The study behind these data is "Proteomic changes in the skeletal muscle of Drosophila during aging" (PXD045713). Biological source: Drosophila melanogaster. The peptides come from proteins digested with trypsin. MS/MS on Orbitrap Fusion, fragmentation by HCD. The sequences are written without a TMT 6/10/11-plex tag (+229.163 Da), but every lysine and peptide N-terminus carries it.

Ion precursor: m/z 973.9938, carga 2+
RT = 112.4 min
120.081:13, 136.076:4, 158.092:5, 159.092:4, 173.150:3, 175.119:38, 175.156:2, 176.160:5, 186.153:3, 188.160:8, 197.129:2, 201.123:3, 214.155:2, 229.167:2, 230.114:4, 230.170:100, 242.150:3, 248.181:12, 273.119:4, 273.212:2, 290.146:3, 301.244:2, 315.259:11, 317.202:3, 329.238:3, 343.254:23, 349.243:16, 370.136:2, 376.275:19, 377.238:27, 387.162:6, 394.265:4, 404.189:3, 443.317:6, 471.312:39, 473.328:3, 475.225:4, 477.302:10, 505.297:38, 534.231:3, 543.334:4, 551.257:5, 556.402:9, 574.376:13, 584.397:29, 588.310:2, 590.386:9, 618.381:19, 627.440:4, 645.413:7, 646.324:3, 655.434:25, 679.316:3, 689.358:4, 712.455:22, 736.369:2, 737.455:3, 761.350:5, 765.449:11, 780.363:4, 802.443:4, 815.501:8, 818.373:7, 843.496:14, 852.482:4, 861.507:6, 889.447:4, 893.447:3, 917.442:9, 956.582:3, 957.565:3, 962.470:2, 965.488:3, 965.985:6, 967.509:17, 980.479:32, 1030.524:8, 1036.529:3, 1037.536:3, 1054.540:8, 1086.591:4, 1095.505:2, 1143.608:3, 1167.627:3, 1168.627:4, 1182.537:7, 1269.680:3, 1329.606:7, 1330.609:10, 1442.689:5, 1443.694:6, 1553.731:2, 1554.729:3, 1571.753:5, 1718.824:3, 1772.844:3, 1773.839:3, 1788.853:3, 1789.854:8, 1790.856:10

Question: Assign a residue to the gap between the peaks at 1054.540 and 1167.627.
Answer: The step is 113.087; leucine or isoleucine (L/I) has residue mass 113.084 and matches it.

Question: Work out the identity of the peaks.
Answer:
175.119	y1
290.146	y2
404.189	y3
551.257	y4
679.316	y5
780.363	y6
893.447	y7
980.479	y8
1095.505	y9
1182.537	y10
1329.606	y11
1442.689	y12
377.238	b1
505.297	b2
618.381	b3
765.449	b4
852.482	b5
967.509	b6
1054.540	b7
1167.627	b8
158.092	y1-17
273.119	y2-17
387.162	y3-17
534.231	y4-17
962.470	y8-18
1553.731	y13-17
1036.529	b7-18
349.243	a1
477.302	a2
590.386	a3
737.455	a4
965.488	p-17^2
120.081	imm(F)
230.170	intact tag
965.985	p-17^2 isotope
1037.536	b7-18 isotope
1168.627	b8 isotope
1330.609	y11 isotope
1443.694	y12 isotope
1554.729	y13-17 isotope

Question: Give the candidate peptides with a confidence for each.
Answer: FQLFSDSLTQFNDR
P(correct): 99%